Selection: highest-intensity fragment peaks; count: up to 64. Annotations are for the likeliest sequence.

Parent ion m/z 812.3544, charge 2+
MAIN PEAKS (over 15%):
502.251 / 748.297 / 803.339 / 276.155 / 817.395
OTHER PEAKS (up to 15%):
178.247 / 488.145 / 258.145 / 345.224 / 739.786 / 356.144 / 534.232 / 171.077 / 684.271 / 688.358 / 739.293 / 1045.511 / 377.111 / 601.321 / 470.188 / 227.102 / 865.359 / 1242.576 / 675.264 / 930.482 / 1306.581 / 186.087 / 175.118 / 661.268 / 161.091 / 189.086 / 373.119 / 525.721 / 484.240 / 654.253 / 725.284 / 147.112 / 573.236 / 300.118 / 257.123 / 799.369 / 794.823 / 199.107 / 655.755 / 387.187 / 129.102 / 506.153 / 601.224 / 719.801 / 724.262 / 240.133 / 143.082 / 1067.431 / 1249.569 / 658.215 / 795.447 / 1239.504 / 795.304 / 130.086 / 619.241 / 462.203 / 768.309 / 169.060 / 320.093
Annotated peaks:
129.102,y(1)-H2O
130.086,y(1)-NH3
147.112,y(1)
161.091,a(2)
171.077,b(2)-H2O
189.086,b(2)
199.107,int PE-CO
227.102,int PE
258.145,y(2)-H2O
276.155,y(2)
300.118,b(3)-H2O
320.093,int GM[+15.9949]D
356.144,int PEE
377.111,int GGM[+15.9949]D
387.187,y(3)-H2O
484.240,y(4)-H2O
502.251,y(4)
601.321,y(5)
688.358,y(6)
799.369,y(7)-H2O
803.339,precursor-H2O 2+
817.395,y(7)
930.482,y(8)
1045.511,y(9)
1249.569,y(11)
1306.581,y(12)
Best candidate: STEGGM[+15.9949]DIESVPEEK 99%
Elemental formula: C65H106N16O30S
Theoretical neutral mass: 1622.6981 Da
Precursor error: -2.4 ppm
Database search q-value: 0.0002
Neutral mass: 1622.694 Da
Specificity: one end was not made by the enzyme
Residues whose order the peaks leave open: S1-T2, G5-M6, P12-E13

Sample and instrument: The material is from Moorella thermoacetica ATCC 39073. Conditions of this sample: strain: ATCC 39073. The protease here was trypsin. Mass spectrometer Orbitrap Fusion Lumos, fragmentation HCD.